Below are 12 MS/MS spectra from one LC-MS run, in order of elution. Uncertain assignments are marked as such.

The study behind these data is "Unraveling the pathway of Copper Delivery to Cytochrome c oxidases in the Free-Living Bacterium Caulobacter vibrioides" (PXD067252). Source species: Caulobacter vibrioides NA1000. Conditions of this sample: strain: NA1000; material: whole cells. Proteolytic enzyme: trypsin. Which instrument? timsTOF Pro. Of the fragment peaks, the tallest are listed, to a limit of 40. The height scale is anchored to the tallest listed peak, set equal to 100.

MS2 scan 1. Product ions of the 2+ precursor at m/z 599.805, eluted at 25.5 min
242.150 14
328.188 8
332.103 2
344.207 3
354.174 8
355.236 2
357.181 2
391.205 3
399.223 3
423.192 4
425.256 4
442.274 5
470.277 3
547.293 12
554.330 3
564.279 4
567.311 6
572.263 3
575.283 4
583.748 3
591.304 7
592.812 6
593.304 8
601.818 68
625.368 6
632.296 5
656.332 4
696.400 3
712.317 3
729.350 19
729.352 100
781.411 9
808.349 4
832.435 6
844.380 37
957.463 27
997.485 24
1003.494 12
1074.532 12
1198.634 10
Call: AAVIDPGGEVDR
Chance of being right: 0.99
Theoretical neutral mass: 1197.5990 Da | Matched intensity: 47% | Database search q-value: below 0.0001 | Source protein: Zn-dependent hydrolase, glyoxalase II family (CCNA_01241, A0A0H3C7G9) | Measured neutral mass: 1197.595 Da
Fragment annotation:
242.150 → b3+
328.188 → VID internal
355.236 → b4+
399.223 → AVID internal
564.279 → y11++
567.311 → b6+
575.283 → y5+
591.304 → parent-NH3++
632.296 → y6+
712.317 → y7-NH3+
729.352 → y7+
844.380 → y8+
957.463 → y9+

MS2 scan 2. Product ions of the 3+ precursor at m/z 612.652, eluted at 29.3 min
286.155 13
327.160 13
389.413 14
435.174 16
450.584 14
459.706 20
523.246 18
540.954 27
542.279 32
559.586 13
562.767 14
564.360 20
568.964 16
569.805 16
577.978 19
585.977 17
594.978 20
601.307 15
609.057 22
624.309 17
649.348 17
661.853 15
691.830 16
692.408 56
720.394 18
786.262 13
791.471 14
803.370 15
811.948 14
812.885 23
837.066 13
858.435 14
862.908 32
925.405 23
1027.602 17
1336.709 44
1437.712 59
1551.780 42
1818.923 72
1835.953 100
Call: NTGQVHGDHVVQLYIR
Chance of being right: 0.90
Theoretical neutral mass: 1834.9438 Da | Matched intensity: 30% | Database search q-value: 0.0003 | Source protein: beta-glucosidase (CCNA_01162, A0A0H3C5R6) | Measured neutral mass: 1834.934 Da
Fragment annotation:
523.246 → b10++
540.954 → y14+++
564.360 → y4+
692.408 → y5+
791.471 → y6+
1027.602 → y8+
1336.709 → y11+
1835.953 → parent+

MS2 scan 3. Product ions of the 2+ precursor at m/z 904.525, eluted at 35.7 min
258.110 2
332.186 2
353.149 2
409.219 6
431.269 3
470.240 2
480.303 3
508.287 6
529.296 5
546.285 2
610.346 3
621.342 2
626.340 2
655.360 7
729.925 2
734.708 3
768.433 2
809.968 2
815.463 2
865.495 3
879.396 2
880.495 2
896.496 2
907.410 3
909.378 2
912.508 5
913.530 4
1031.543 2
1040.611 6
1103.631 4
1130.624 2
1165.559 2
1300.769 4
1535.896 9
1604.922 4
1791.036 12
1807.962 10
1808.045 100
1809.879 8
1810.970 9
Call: ATVHVFLKPGVLDVQGK
Chance of being right: 0.99
Theoretical neutral mass: 1807.0356 Da | Matched intensity: 61% | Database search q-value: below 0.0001 | Source protein: Phosphoribosylformylglycinamidine synthase subunit PurS (purS, A0A0H3CCH0) | Measured neutral mass: 1807.035 Da
Fragment annotation:
332.186 → y3+
409.219 → b4+
431.269 → y4+
508.287 → b5+
546.285 → y5+
655.360 → b6+
729.925 → b14-H2O++
768.433 → b7+
809.968 → y15-NH3++
815.463 → y8+
912.508 → y9+
1040.611 → y10+
1300.769 → y12+
1604.922 → b15+
1808.045 → parent+

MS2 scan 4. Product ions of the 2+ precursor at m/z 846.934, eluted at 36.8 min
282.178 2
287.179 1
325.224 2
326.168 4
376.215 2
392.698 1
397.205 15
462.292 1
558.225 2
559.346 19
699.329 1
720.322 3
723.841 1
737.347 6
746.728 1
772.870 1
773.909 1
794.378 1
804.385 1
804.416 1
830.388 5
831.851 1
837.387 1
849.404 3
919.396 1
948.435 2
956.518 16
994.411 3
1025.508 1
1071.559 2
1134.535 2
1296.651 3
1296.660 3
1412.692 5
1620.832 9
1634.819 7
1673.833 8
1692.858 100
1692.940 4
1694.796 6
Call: APIDPENPNWPTTLK
Chance of being right: 0.90
Theoretical neutral mass: 1691.8519 Da | Matched intensity: 67% | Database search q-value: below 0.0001 | Source protein: TonB-dependent receptor (CCNA_00615, A0A0H3C5V2) | Measured neutral mass: 1691.853 Da
Fragment annotation:
282.178 → b3+
397.205 → b4+
462.292 → y4+
559.346 → y5+
720.322 → b7-NH3+
737.347 → b7+
948.435 → b9+
956.518 → y8+
1134.535 → b10+
1296.660 → y11+
1692.858 → parent+

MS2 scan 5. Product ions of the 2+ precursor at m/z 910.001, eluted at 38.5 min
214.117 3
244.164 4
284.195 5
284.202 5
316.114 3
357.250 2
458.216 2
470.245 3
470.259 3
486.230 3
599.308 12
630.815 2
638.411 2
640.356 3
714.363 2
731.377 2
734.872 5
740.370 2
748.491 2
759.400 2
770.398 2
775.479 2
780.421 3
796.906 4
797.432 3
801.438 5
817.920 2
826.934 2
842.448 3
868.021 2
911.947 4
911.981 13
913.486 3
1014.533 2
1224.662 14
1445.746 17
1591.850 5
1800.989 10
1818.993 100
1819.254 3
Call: LILGQLHAGDDEISLPK
Chance of being right: 0.90
Theoretical neutral mass: 1817.9887 Da | Matched intensity: 53% | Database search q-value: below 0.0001 | Source protein: ABC transporter ATP-binding protein (CCNA_01769, A0A0H3C913) | Measured neutral mass: 1817.987 Da
Fragment annotation:
244.164 → y2+
357.250 → y3+
638.411 → b6+
731.377 → y14-H2O++
740.370 → y14++
775.479 → b7+
796.906 → y15++
801.438 → y7+
1445.746 → b14-NH3+
1818.993 → parent+

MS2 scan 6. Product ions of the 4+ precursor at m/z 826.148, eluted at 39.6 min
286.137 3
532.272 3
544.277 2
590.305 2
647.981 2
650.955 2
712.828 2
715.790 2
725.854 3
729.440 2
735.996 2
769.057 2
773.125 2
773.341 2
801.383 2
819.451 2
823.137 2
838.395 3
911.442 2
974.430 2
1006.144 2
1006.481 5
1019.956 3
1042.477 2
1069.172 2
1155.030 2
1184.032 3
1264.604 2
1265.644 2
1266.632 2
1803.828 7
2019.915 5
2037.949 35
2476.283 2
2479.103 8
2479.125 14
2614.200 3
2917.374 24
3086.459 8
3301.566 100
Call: VDAVFGVHIGPGDPHELNYRPEGFYASSDR
Chance of being right: 0.60
Could also be: anything else, probability 0.40
Measured neutral mass: 3300.563 Da
Fragment annotation:
286.137 → b3+
532.272 → b5+
801.383 → y29++++
1006.144 → y27+++
1006.481 → y27+++ isotope
1803.828 → y15+
2019.915 → y17-H2O+
2037.949 → y17+
2614.200 → y23+
2917.374 → y26+
3301.566 → parent+

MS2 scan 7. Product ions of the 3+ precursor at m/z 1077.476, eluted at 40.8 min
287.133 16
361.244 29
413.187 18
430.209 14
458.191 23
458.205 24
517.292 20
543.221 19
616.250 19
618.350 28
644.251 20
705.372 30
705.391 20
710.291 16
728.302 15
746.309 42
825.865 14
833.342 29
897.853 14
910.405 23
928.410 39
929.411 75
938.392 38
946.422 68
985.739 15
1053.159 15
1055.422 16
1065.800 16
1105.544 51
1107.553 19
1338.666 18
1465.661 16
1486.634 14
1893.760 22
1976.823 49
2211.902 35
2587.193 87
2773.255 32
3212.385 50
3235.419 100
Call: EDGGVDAPEGGWHDTGDVVTMSDDQWITIK
Chance of being right: 0.60
Could also be: anything else, probability 0.40
Measured neutral mass: 3229.406 Da
Fragment annotation:
361.244 → y3+
458.191 → b5+
644.251 → b7+
897.853 → b18++
938.392 → b19-H2O++
1105.544 → y9+
1893.760 → b19+
1976.823 → b20-H2O+
2587.193 → y23+
2773.255 → y25+

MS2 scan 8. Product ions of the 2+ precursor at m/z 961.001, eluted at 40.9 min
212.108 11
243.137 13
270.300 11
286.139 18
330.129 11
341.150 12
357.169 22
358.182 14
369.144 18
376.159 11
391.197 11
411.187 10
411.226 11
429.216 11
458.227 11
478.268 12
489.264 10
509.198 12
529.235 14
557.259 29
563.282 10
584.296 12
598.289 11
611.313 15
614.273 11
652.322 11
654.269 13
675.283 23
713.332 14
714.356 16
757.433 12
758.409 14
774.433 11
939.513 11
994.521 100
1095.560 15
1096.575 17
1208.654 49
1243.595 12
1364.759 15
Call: NLEAEGVITGYTALVDQK
Chance of being right: 0.90
Theoretical neutral mass: 1919.9840 Da | Matched intensity: 44% | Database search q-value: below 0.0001 | Source protein: AsnC-family transcriptional regulator (CCNA_03270, A0A0H3CEG3) | Measured neutral mass: 1919.987 Da
Fragment annotation:
286.139 → EGV internal
330.129 → EAE internal
411.187 → b4-NH3+
489.264 → y4+
557.259 → b5+
614.273 → b6+
713.332 → b7+
774.433 → y7+
994.521 → y9+
1095.560 → y10+
1208.654 → y11+
1364.759 → y13+

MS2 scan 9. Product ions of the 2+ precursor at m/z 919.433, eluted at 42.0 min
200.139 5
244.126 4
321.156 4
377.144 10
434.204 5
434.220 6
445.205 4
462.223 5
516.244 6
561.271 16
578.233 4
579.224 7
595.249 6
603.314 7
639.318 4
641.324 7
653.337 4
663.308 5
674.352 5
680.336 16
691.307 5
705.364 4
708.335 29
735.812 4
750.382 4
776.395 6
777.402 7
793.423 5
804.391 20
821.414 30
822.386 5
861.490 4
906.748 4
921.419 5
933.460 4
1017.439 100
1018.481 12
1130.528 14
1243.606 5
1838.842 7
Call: AFFDNLLPENDQMQR
Chance of being right: 0.90
Theoretical neutral mass: 1836.8465 Da | Matched intensity: 61% | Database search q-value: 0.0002 | Source protein: HipA-related phosphatidylinositol 3/4-kinase (CCNA_02821, A0A0H3CA27) | Measured neutral mass: 1836.851 Da
Fragment annotation:
377.144 → FDN internal
434.220 → y3+
595.249 → b5+
680.336 → a6+
691.307 → b6-NH3+
708.335 → b6+
793.423 → a7+
804.391 → b7-NH3+
821.414 → b7+
1017.439 → y8+
1130.528 → y9+
1243.606 → y10+

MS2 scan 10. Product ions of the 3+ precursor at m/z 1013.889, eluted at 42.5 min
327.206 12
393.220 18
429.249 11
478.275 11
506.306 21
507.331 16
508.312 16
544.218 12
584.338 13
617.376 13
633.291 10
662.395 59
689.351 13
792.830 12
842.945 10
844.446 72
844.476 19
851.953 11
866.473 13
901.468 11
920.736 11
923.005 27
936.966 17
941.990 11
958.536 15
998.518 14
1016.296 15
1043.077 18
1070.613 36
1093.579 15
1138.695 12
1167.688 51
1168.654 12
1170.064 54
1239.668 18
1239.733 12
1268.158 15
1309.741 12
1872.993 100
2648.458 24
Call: IAHALGVPAGASKDEIEAAAPLIPIVTSGDR
Chance of being right: 0.90
Theoretical neutral mass: 3038.6400 Da | Matched intensity: 42% | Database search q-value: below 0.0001 | Source protein: Porphobilinogen deaminase (hemC, B8GXG1) | Measured neutral mass: 3038.645 Da
Fragment annotation:
393.220 → b4+
506.306 → b5+
584.338 → y11++
662.395 → b7+
844.446 → y8+
901.468 → b19++
958.536 → b11+
1070.613 → y10+
1309.741 → y13+
1872.993 → b20+

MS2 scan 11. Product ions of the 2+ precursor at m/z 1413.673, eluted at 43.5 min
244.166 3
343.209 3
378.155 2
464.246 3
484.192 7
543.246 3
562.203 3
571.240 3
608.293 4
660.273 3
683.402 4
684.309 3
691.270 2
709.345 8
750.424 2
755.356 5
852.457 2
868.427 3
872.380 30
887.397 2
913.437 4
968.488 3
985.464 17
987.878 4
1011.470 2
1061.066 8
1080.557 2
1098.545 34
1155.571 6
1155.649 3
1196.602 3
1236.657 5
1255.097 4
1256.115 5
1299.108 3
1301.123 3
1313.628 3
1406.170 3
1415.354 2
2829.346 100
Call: VMSPEDAAALIGPGETVGMSGFTGSGYPK
Chance of being right: 0.90
Theoretical neutral mass: 2825.3252 Da | Matched intensity: 37% | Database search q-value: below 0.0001 | Source protein: Succinyl-CoA:coenzyme A transferase (CCNA_03840, A0A0H3CG62) | Measured neutral mass: 2825.331 Da
Fragment annotation:
244.166 → y2+
464.246 → y4+
608.293 → y6+
709.345 → y7+
872.380 → b9+
913.437 → y9+
985.464 → b10+
1098.545 → b11+
1155.571 → b12+
1255.097 → y26++

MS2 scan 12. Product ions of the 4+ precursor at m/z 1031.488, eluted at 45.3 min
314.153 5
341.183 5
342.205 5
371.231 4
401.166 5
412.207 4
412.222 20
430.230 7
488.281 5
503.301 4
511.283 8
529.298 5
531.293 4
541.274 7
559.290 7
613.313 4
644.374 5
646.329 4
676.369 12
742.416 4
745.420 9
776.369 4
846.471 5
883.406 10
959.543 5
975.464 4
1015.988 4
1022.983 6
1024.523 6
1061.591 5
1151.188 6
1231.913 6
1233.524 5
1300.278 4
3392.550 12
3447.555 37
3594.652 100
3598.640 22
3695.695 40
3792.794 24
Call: GTATVVFGDEGTNVQHAYFQC(+57.02)MHQGTDITPMELIGVAK
Chance of being right: 0.60
Could also be: anything else, probability 0.40
Measured neutral mass: 4121.923 Da
Fragment annotation:
371.231 → ATVV internal
412.222 → b5-H2O+
430.230 → b5+
511.283 → b6-H2O+
529.298 → b6+
676.369 → b7+
1231.913 → y33+++
3447.555 → y31+
3594.652 → y32+
3792.794 → y34+